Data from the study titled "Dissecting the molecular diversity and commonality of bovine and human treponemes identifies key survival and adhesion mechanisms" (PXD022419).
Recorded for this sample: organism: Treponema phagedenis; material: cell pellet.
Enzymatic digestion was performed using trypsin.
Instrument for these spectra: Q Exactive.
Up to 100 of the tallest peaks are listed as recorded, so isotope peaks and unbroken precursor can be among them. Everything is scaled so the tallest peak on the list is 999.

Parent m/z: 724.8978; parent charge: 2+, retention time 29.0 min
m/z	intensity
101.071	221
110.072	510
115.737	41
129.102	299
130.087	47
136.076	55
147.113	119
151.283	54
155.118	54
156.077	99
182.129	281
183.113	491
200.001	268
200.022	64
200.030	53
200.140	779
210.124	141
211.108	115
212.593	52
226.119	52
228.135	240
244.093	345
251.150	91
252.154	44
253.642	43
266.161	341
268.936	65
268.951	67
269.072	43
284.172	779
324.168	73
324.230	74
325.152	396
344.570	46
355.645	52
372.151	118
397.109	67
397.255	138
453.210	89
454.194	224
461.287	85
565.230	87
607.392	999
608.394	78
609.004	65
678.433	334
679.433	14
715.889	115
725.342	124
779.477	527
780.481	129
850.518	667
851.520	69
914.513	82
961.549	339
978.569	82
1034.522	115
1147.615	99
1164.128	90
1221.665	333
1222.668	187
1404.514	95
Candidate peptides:
1) QVNEQATAPLIHK	0.99
Formula: C63H105N19O20; Theoretical neutral mass: 1447.7783 Da; Precursor mass error: +1.9 ppm; Cleavages seen: 9 of 12; From protein: Uncharacterized protein (FUT82_10830, A0A0B7GVH1); Precursor neutral mass: 1447.781 Da; Residues the ladder does not order: Q1-V2, N3-E4, P9-L10
Marked peaks: 147.113 -> y1; 284.172 -> y2; 397.255 -> y3; 607.392 -> y5; 678.433 -> y6; 779.477 -> y7; 850.518 -> y8; 978.569 -> y9; 1221.665 -> y11; 228.135 -> b2; 129.102 -> y1-H2O; 130.087 -> y1-NH3; 266.161 -> y2-H2O; 961.549 -> y9-NH3; 210.124 -> b2-H2O; 211.108 -> b2-NH3; 324.168 -> b3-H2O; 325.152 -> b3-NH3; 453.210 -> b4-H2O; 454.194 -> b4-NH3; 1034.522 -> b10-H2O; 1147.615 -> b11-H2O; 101.071 -> a1; 200.140 -> a2; 715.889 -> precursor-H2O^2+; 244.093 -> int. NE; 251.150 -> int. IH; 324.230 -> int. PLI; 372.151 -> int. NEQ; 461.287 -> int. PLIH; 110.072 -> immonium H; 608.394 -> y5 13C; 679.433 -> y6 13C; 780.481 -> y7 13C; 851.520 -> y8 13C; 1222.668 -> y11 13C